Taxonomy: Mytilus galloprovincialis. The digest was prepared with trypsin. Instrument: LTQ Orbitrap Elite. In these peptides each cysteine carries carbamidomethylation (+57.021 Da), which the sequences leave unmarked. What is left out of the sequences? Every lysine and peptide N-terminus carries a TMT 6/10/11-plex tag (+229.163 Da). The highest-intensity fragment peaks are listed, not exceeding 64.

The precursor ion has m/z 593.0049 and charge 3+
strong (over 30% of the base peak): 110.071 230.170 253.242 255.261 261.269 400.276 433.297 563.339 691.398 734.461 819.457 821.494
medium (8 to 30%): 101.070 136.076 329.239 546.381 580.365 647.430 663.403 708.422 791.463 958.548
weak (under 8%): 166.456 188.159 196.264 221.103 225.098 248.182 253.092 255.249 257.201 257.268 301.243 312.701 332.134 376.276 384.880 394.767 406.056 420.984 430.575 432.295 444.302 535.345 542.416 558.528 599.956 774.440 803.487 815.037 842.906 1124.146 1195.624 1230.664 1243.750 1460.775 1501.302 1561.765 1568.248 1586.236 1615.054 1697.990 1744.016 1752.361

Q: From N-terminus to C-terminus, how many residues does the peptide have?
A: The peptide is 12 residues long.

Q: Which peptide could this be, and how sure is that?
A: {"VAYQQHSSTLGK": 0.99}

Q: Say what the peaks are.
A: 101.070: imm Q | 110.071: imm H | 136.076: imm Y | 225.098: internal-HS | 230.170: tag ion | 301.243: a1 | 329.239: b1 | 376.276: y1 | 400.276: b2 | 433.297: y2 | 535.345: a3 | 546.381: y3 | 563.339: b3 | 647.430: y4 | 663.403: a4 | 691.398: b4 | 734.461: y5 | 791.463: a5 | 803.487: y6-H2O | 819.457: b5 | 821.494: y6 | 958.548: y7

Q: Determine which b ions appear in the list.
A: b1, b2, b3, b4 and b5.

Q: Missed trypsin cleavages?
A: None present.